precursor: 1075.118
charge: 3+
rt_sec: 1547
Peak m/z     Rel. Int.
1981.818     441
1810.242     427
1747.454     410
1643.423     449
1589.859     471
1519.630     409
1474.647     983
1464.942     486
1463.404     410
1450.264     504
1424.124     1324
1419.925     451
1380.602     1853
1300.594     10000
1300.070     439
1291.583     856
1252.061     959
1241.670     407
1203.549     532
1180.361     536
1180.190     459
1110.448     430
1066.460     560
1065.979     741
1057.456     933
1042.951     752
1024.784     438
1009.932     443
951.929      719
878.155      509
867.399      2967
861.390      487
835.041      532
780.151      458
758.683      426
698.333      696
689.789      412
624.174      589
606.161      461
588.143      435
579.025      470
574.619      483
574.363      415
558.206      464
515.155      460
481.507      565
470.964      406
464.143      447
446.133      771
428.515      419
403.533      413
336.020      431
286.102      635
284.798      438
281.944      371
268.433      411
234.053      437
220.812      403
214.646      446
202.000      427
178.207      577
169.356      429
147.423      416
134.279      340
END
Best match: DC[+57.0215]TSC[+57.0215]PPSSTLDQQQGSC[+57.0215]MGPTTPDSRPR [90%]
PTMs: carbamidomethylation on C2, carbamidomethylation on C5 and carbamidomethylation on C18
Chemical formula: C125H203N41O51S4
Calculated monoisotopic mass: 3222.3434 Da
Matched intensity: 43%
Annotation:
951.929	y17++
1065.979	y19++
1203.549	y22++
1252.061	y23++
1300.594	y24++
1380.602	y25++
1424.124	y26++
1474.647	y27++
464.143	b4
624.174	b5
1291.583	y24-H2O++
446.133	b4-H2O
606.161	b5-H2O

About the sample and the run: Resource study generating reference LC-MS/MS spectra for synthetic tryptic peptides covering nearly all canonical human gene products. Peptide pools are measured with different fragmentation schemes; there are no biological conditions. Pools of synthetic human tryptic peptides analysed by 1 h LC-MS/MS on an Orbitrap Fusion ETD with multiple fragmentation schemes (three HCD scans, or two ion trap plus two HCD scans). The sample: run type: standard. MS2 fragmentation method: HCD. The sample consists of synthetic peptides.